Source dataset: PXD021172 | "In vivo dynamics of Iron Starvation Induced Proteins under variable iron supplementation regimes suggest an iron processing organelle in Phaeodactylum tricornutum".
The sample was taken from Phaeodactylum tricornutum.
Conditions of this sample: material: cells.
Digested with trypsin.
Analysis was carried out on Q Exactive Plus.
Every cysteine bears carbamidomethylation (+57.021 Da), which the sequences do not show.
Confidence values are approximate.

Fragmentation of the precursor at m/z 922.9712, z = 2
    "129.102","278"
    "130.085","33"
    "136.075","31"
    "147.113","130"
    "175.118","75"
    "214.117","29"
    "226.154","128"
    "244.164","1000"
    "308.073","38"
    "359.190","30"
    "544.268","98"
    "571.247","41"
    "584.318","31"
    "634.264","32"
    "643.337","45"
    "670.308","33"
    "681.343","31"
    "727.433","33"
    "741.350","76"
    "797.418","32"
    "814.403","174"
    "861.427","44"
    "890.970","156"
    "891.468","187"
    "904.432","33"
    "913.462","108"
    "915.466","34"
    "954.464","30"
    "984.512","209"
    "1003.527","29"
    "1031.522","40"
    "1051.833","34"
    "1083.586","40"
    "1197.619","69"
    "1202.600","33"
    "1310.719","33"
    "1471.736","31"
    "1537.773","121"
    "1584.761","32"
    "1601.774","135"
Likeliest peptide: KVM(ox)CLNVAVGNVGQDPK
Reliability: very high
Formula: C77H133N23O25S2
Precursor error: -0.3 ppm
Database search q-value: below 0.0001
From protein: Ribosomal protein (PTTT1_LOCUS25626, A0A8J9X2Z5)
Position in protein: 172-188
Measured neutral mass: 1843.928 Da
Annotation: 129.10 = y1-H2O, 130.09 = y1-NH3, 147.11 = y1, 214.12 = internal-NV, 226.15 = y2-H2O, 244.16 = y2, 308.07 = internal-M(ox)C, 359.19 = y3, 544.27 = y5, 584.32 = b5-CH4SO, 643.34 = y6, 814.40 = y8, 861.43 = b7, 890.97 = parent-CH4SO²⁺, 891.47 = parent-CH4SO²⁺ 13C, 913.46 = y9, 984.51 = y10, 1031.52 = b9, 1083.59 = y11, 1197.62 = y12, 1202.60 = b11, 1310.72 = y13, 1537.77 = b15-CH4SO, 1584.76 = b15-NH3, 1601.77 = b15